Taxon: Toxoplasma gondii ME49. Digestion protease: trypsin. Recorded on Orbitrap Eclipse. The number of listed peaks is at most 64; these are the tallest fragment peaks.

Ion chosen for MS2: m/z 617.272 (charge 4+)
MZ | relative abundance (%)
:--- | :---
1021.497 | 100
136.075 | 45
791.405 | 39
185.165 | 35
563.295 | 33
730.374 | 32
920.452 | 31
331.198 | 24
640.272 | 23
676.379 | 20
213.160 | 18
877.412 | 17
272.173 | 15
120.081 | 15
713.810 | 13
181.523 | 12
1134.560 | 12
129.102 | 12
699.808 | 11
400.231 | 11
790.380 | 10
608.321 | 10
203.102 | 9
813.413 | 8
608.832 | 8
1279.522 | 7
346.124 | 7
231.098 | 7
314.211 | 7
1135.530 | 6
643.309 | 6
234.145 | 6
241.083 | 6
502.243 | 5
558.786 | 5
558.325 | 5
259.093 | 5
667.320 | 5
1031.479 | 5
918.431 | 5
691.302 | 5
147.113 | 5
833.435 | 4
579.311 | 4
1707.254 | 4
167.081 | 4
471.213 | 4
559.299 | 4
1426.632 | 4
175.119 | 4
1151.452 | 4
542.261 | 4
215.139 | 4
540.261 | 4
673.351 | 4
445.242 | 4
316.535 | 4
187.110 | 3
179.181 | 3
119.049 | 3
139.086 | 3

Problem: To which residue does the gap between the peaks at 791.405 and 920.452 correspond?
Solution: The gap amounts to 129.047; the matching residue is glutamate (E) at residue mass 129.043.

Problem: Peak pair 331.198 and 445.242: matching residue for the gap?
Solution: gap=114.044; residue=asparagine (N); residue mass=114.043

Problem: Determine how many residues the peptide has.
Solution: 20 amino acid residues.

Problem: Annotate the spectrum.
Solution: 147.113 (y(1) +K), 234.145 (y(2) +S), 331.198 (y(3) +P), 445.242 (y(4) +N), 558.325 (y(5) +L), 673.351 (y(6) +D), 730.374 (y(7) +G), 877.412 (y(8) +M[+15.9949]), 791.405 (b(6)), 920.452 (b(7) +E), 1279.522 (b(10) +EDD), 640.272 (b(10)^2), 713.810 (b(11)^2 +F), 129.102 (y(1)-H2O), 813.413 (y(8)-CH4SO), 1031.479 (b(8)-H2O), 120.081 (Imm-F), 136.075 (Imm-Y)

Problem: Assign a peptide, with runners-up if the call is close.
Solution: KFKEEEEEDDFYM[+15.9949]GDLNPSK (confidence 99%)

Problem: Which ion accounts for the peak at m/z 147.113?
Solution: The peak at m/z 147.113 comes from y(1), that is, the last residue (K), charge 1+.

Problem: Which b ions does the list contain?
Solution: b6, b7, b10 and b11.

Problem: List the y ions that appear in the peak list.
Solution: y1, y2, y3, y4, y5, y6, y7 and y8.